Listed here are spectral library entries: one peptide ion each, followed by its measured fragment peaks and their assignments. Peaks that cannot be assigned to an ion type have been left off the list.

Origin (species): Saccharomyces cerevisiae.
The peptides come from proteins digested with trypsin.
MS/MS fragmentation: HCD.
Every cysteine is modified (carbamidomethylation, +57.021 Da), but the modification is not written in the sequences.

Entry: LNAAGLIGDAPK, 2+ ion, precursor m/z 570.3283
84.082 3 = imm. K-NH3
86.098 85 = imm. L/I
88.041 3 = imm. D
129.104 6 = y1-H2O
147.115 6 = y1
158.095 8 = internal-NA-CO
186.090 13 = internal-NA
200.106 3 = internal-AAG
200.143 14 = a2
211.111 24 = b2-NH3
226.159 7 = y2-H2O
228.138 100 = b2
242.154 3 = internal-AGL
244.170 39 = y2
257.129 8 = internal-NAA
281.166 3 = b3-H2O
282.150 6 = b3-NH3
299.177 57 = b3
313.193 5 = internal-AAGL
314.152 5 = internal-NAAG
315.208 23 = y3
342.220 4 = a4
353.189 5 = b4-NH3
357.184 3 = internal-IGDA
370.216 5 = b4
410.211 13 = b5-NH3
427.238 6 = b5
430.237 5 = y4
487.260 39 = y5
523.297 6 = b6-NH3
540.324 3 = b6
600.346 40 = y6
713.432 13 = y7
770.454 76 = y8
841.492 44 = y9
912.530 47 = y10
1026.575 11 = y11
Certainty: 99%